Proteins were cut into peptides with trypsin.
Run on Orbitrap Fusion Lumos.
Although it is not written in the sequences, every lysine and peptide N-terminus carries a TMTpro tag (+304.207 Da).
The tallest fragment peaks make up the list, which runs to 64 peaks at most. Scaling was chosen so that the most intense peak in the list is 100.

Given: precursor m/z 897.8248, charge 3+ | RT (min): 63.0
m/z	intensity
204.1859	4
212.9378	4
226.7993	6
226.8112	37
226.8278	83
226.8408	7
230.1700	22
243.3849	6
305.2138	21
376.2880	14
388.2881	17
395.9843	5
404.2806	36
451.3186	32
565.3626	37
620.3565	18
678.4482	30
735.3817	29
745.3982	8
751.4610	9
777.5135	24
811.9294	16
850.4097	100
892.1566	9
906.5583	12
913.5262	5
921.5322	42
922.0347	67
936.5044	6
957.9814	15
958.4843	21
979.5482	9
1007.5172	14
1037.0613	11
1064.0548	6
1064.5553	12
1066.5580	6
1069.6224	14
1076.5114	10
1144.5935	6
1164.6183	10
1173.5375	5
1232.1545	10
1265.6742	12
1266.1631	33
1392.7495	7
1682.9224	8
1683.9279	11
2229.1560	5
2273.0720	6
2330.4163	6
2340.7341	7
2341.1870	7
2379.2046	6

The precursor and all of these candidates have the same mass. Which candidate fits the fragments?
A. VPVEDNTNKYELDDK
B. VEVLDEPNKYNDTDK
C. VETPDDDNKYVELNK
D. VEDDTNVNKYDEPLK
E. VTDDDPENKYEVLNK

E, that is, VTDDDPENKYEVLNK.

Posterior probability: 99%
Identified fragments:
- 305.2138: cleaved tag
- 376.2880: a1
- 404.2806: b1
- 451.3186: y1
- 565.3626: y2
- 620.3565: b3
- 678.4482: y3
- 735.3817: b4
- 751.4610: y7 2+
- 777.5135: y4
- 811.9294: b9 2+
- 850.4097: b5
- 892.1566: precursor-NH3 3+
- 906.5583: y5
- 921.5322: y10 2+
- 922.0347: y10 2+ iso1
- 936.5044: internal-PENKY
- 957.9814: b11 2+
- 958.4843: b11 2+ iso1
- 1007.5172: b12 2+
- 1064.0548: b13 2+
- 1064.5553: b13 2+ iso1
- 1069.6224: y6
- 1076.5114: b7
- 1144.5935: y14 2+